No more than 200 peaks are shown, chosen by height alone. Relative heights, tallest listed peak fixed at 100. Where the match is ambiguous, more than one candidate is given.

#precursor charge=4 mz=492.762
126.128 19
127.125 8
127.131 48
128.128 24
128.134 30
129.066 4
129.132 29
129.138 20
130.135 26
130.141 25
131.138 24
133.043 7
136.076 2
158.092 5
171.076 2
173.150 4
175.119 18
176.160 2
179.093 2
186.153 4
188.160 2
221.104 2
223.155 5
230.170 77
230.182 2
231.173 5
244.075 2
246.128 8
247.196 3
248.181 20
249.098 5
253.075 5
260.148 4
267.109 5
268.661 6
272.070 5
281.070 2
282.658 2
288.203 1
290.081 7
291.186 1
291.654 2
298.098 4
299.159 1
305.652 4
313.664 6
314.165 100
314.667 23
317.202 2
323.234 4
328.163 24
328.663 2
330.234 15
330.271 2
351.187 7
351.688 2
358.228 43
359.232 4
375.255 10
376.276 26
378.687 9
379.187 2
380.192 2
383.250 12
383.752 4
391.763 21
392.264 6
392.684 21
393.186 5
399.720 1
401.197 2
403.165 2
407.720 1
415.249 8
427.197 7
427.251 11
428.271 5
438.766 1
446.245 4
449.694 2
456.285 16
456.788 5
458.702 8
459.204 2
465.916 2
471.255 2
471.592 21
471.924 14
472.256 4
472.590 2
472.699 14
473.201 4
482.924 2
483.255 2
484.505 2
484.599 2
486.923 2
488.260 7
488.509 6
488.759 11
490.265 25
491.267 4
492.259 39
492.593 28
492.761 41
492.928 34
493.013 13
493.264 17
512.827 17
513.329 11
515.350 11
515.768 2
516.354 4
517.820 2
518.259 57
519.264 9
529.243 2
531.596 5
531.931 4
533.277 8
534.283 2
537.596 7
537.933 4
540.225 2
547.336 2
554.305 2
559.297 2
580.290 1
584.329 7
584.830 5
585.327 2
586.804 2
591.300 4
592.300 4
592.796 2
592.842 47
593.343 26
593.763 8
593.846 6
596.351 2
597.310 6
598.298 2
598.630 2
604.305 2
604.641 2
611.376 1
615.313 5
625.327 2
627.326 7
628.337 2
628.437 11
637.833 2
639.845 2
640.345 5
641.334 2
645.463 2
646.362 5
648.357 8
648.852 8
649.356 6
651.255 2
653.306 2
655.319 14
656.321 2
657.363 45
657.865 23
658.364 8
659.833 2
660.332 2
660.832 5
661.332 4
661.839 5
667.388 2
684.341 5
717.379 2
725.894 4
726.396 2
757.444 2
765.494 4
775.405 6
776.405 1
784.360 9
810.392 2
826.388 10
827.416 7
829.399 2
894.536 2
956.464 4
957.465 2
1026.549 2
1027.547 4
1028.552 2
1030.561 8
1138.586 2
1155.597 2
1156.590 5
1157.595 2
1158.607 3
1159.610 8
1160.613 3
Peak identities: 376.276 = y1; 645.463 = y3; 323.234 = y3 2+; 391.763 = y4 2+; 456.285 = y5 2+; 512.827 = y6 2+; 592.842 = y7 2+; 657.363 = y8 2+; 725.894 = y9 2+; 358.228 = b1; 518.259 = b2; 655.319 = b3; 328.163 = b3 2+; 784.360 = b4; 392.684 = b4 2+; 472.699 = b5 2+; 529.243 = b6 2+; 593.763 = b7 2+; 531.596 = b10 3+; 515.350 = y2-NH3; 628.437 = y3-NH3; 765.494 = y4-NH3; 383.250 = y4-NH3 2+; 894.536 = y5-NH3; 584.329 = y7-NH3 2+; 648.357 = y8-H2O 2+; 648.852 = y8-NH3 2+; 717.379 = y9-NH3 2+; 330.234 = a1; 490.265 = a2; 627.326 = a3; 488.260 = p-H2O 4+; 488.509 = p-NH3 4+; 492.761 = p 4+; 249.098 = int HE-H2O; 267.109 = int HE; 272.070 = int EC[Carbamidomethyl]-H2O; 290.081 = int EC[Carbamidomethyl]; 298.098 = int C[Carbamidomethyl]H; 380.192 = int IEH; 403.165 = int EC[Carbamidomethyl]I; 540.225 = int HEC[Carbamidomethyl]I; 133.043 = imm(C(cam)); 230.170 = cleaved tag; 126.128 = reporter; 127.125 = reporter; 127.131 = reporter; 128.128 = reporter; 128.134 = reporter; 129.132 = reporter; 129.138 = reporter; 130.135 = reporter; 130.141 = reporter; 131.138 = reporter; 231.173 = cleaved tag iso1; 328.663 = b3 2+ iso1; 359.232 = b1 iso1; 383.752 = y4-NH3 2+ iso1; 392.264 = y4 2+ iso1; 393.186 = b4 2+ iso1; 456.788 = y5 2+ iso1; 473.201 = b5 2+ iso1; 488.759 = p-NH3 4+ iso1; 491.267 = a2 iso1; 493.013 = p 4+ iso1; 493.264 = p 4+ iso2; 513.329 = y6 2+ iso1; 516.354 = y2-NH3 iso1; 519.264 = b2 iso1; 531.931 = b10 3+ iso1; 584.830 = y7-NH3 2+ iso1; 585.327 = y7-NH3 2+ iso2; 593.343 = y7 2+ iso1; 593.846 = y7 2+ iso2; 649.356 = y8-NH3 2+ iso1; 656.321 = b3 iso1; 657.865 = y8 2+ iso1; 658.364 = y8 2+ iso2; 726.396 = y9 2+ iso1
Proposed peptides:
#1 [TMT6plex]-QC[Carbamidomethyl]HEC[Carbamidomethyl]IEHIRK[TMT6plex] (prob. 99%)
Elemental formula: C77[13C]8H140N24[15N]2O23S2; Bond coverage: 9 of 10; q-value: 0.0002; From protein: Probable serine carboxypeptidase CPVL (CPVL, Q9H3G5); Taxon: Homo sapiens; Measured neutral mass: 1967.019 Da

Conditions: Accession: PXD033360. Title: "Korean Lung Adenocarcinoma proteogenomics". The sample originates from Homo sapiens. Digested with trypsin. Mass spectrometer Q Exactive, fragmentation HCD.